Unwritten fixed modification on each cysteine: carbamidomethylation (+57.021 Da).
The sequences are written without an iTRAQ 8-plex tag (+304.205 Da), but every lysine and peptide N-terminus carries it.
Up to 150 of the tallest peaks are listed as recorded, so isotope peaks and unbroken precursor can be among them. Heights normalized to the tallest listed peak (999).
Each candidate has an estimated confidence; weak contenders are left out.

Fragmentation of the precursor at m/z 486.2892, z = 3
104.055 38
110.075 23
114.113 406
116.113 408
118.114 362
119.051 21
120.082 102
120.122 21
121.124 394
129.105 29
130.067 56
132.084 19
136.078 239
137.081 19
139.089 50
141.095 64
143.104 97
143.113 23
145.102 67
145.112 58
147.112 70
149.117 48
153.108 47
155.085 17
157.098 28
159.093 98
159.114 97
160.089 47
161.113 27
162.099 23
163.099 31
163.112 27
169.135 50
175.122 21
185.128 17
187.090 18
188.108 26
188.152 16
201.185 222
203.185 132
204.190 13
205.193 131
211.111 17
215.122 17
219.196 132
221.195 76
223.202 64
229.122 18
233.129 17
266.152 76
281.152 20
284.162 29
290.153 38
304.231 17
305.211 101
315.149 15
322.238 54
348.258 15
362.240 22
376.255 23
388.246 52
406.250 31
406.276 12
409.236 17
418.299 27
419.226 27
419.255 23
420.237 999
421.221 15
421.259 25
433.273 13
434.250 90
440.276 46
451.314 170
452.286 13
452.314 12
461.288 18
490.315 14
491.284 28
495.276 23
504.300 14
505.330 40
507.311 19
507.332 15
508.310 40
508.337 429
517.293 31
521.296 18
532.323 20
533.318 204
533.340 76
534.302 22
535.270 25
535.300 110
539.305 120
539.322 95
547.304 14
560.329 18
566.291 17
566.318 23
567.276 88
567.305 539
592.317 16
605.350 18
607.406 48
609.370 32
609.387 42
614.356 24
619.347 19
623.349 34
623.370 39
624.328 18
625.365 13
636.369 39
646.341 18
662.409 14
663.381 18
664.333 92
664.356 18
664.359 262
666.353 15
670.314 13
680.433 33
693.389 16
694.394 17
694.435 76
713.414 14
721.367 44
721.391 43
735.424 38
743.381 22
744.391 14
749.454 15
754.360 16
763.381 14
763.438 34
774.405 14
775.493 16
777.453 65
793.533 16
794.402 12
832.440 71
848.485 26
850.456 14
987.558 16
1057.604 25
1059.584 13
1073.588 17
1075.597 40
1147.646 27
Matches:
#1 DFPVSVGK [60%]
#2 DIMLATGK [40%]
Different peptides fit this precursor.
Neutral mass: 1455.846 Da
Ion assignments, taking the likeliest candidate:
| m/z | ion |
|---|---|
| 451.31 | y1 |
| 508.34 | y2 |
| 607.41 | y3 |
| 694.44 | y4 |
| 420.24 | b1 |
| 567.31 | b2 |
| 664.36 | b3 |
| 850.46 | b5 |
| 775.49 | y5-H2O |
| 646.34 | b3-H2O |
| 832.44 | b5-H2O |
| 539.31 | a2 |
| 636.37 | a3 |
| 284.16 | internal PVS |
| 305.21 | tag ion |
| 114.11 | tag reporter |
| 116.11 | tag reporter |
| 118.11 | tag reporter |
| 120.12 | tag reporter |
| 452.31 | y1 M+1 |

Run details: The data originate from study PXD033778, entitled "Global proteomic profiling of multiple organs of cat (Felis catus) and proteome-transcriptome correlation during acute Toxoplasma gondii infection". Taxonomy: Felis catus. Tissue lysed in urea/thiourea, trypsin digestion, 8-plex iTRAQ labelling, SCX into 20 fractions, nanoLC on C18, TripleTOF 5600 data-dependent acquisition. Sample conditions: time: 7 days post-infection. Digested with trypsin. For these measurements the instrument was TripleTOF 5600.